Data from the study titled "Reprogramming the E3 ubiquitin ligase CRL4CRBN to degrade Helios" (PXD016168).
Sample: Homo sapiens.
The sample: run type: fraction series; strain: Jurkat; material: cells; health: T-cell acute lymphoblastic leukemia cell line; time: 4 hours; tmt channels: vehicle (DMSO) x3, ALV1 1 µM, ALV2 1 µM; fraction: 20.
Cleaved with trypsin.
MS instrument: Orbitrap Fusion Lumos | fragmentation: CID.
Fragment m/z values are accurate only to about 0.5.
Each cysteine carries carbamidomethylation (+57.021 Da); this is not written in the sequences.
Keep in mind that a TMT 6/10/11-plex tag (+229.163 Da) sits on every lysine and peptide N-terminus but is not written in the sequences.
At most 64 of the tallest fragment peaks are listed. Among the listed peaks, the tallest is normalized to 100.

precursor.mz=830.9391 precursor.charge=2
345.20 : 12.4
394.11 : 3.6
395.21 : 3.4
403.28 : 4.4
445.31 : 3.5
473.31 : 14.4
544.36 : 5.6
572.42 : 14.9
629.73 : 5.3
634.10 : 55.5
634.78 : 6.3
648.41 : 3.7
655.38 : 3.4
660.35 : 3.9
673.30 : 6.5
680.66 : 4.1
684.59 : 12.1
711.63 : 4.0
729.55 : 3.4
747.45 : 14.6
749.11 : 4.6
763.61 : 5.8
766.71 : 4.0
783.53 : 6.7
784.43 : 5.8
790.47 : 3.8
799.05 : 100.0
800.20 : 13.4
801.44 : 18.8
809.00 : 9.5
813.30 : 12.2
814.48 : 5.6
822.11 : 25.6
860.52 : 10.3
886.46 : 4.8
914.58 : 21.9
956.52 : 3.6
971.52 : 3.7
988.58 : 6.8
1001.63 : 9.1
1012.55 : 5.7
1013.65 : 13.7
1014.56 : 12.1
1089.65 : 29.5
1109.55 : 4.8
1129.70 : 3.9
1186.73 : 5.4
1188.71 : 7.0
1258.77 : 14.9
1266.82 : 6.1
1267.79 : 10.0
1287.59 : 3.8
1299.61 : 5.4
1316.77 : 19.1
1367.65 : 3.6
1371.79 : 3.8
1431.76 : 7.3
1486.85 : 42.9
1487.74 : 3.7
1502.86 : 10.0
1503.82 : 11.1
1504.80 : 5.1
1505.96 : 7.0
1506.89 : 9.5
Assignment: DQVTQLSQELDR
Estimated probability: 99%
Molecular formula: C66[13C]4H118N19[15N]O26
Protein match: Progesterone-induced-blocking factor 1 (PIBF1, Q8WXW3)
Protein positions: 603-614
Organism: Homo sapiens
Peaks accounted for: 403.28 (y3) | 660.35 (y5) | 747.45 (y6) | 860.52 (y7) | 988.58 (y8) | 1089.65 (y9) | 1188.71 (y10) | 1316.77 (y11) | 345.20 (b1) | 473.31 (b2) | 572.42 (b3) | 673.30 (b4) | 801.44 (b5) | 914.58 (b6) | 1001.63 (b7) | 1129.70 (b8) | 1258.77 (b9) | 1371.79 (b10) | 1486.85 (b11) | 729.55 (y6-H2O) | 971.52 (y8-NH3) | 655.38 (b4-H2O) | 783.53 (b5-H2O) | 445.31 (a2) | 544.36 (a3) | 822.11 (precursor-H2O^2) | 1487.74 (b11 iso1)